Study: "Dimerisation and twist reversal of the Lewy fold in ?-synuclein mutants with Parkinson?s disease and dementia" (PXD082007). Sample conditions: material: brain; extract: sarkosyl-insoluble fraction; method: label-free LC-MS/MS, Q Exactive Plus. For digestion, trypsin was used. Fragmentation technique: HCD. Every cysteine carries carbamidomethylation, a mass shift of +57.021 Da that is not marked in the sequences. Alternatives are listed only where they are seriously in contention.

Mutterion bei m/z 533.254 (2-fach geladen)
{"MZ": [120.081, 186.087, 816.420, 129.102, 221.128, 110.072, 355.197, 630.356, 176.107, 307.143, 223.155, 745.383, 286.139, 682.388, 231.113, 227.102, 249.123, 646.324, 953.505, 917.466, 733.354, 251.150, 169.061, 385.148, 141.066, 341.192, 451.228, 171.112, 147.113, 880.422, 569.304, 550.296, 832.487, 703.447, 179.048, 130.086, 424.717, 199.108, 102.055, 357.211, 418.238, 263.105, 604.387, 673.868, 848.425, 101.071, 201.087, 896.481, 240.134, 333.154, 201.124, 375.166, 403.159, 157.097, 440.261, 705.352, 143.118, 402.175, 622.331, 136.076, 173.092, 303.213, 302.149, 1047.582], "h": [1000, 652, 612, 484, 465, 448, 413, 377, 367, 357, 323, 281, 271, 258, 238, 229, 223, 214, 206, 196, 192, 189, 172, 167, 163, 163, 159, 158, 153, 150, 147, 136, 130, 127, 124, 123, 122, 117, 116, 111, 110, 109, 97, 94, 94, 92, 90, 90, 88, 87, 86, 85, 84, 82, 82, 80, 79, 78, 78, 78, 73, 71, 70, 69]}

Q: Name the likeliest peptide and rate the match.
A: ANFSLPEKC (0.99)

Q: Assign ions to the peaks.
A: 120.081 is immonium F, 186.087 is b2, 355.197 is internal-PEK, 307.143 is y2, 646.324 is y5, 733.354 is y6, 169.061 is b2-NH3, 880.422 is y7, 179.048 is y1, 102.055 is immonium E, 333.154 is b3, 403.159 is b4-NH3, 402.175 is b4-H2O

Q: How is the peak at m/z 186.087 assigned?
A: m/z 186.087 corresponds to b2, i.e. the first 2 residues (AN), charge 1+.

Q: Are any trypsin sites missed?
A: n = 1; after K8.